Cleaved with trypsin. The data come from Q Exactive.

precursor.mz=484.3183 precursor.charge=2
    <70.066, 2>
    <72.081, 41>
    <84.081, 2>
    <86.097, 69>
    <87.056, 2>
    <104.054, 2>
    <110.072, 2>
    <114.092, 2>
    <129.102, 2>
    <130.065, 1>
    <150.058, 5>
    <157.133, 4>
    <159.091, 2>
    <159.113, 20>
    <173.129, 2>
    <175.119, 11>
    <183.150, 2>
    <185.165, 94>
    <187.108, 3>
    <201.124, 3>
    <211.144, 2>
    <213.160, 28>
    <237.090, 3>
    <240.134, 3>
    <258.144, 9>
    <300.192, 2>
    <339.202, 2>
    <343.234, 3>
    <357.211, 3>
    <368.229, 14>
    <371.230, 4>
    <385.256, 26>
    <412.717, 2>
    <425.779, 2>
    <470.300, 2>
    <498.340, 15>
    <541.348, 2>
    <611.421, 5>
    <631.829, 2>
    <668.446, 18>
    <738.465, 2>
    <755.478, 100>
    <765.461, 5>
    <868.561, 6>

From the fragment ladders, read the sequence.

The precursor m/z of 484.3183 at charge 2+ translates to a neutral mass of 966.622 Da.

Reading the y ions from the C-terminus, with water plus a proton (19.018) as the start:
y1 175.119: +156.101 = R
y3 385.256: +210.137 = a gap that may be L/I + P (this step gives no order)
y4 498.340: +113.084 = L/I
y5 611.421: +113.081 = L/I
y6 668.446: +57.025 = G
y7 755.478: +87.032 = S
y8 868.561: +113.083 = L/I
Remaining mass between the last y ion and MH+: 99.07 = V

Reading the b ions from the N-terminus, with a proton (1.007) as the start:
b2 213.160: +212.153 = a gap that may be L/I + V (this step gives no order)
b3 300.192: +87.032 = S
b4 357.211: +57.019 = G
b5 470.300: +113.089 = L/I

That gives VLSGLL{210.137}R; these steps do not settle the rest. Each L may be isoleucine.

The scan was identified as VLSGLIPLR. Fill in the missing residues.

PL weighs 210.137, for the gap of 210.137.
Whole peptide: calculated 966.623 Da, measured 966.622.

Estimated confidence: very strong
Matched peaks:
70.066	Imm-P
72.081	Imm-V
86.097	Imm-L/I
173.129	internal LS-CO
175.119	y1
183.150	internal IP-CO
185.165	a2
201.124	internal LS
211.144	internal IP
213.160	b2
240.134	internal LSG-H2O
258.144	internal LSG
300.192	b3
339.202	b4-H2O
357.211	b4
368.229	y3-NH3
371.230	internal LSGL
385.256	y3
425.779	y8-H2O++
470.300	b5
498.340	y4
611.421	y5
668.446	y6
755.478	y7
868.561	y8